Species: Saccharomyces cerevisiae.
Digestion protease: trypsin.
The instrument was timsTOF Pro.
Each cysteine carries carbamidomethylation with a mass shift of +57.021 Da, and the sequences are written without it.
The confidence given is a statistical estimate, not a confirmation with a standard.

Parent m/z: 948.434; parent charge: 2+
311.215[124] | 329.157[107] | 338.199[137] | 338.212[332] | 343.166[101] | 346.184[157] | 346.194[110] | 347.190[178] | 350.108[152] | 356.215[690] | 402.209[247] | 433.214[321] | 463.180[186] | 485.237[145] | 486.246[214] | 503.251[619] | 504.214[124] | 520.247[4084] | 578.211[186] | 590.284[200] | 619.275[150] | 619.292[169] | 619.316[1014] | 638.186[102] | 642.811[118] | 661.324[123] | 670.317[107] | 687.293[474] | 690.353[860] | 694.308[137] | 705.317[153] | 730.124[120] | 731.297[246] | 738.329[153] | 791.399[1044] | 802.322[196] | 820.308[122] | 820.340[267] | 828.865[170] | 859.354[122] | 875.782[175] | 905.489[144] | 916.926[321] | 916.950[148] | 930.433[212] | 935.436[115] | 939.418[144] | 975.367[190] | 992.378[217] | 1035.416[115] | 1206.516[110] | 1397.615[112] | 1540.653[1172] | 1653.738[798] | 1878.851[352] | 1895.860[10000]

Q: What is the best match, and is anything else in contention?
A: ELLM[+15.9949]SDDGDITAVSSGNR, 0.99

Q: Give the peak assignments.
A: 1895.860 = prec | 520.247 = y5 | 1540.653 = y15 | 791.399 = y8 | 619.316 = y6 | 690.353 = y7 | 1653.738 = y16 | 356.215 = b3 | 503.251 = b4 | 687.293 = b6-18 | 433.214 = y4 | 820.340 = b7 | 992.378 = b9 | 590.284 = b5 | 802.322 = b7-18 | 346.184 = y3 | 705.317 = b6 | 485.237 = b4-18 | 859.354 = b8-18 | 1206.516 = b11 | 329.157 = y3-17

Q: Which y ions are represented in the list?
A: y3, y4, y5, y6, y7, y8, y15 and y16.

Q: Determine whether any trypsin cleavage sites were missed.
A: None present.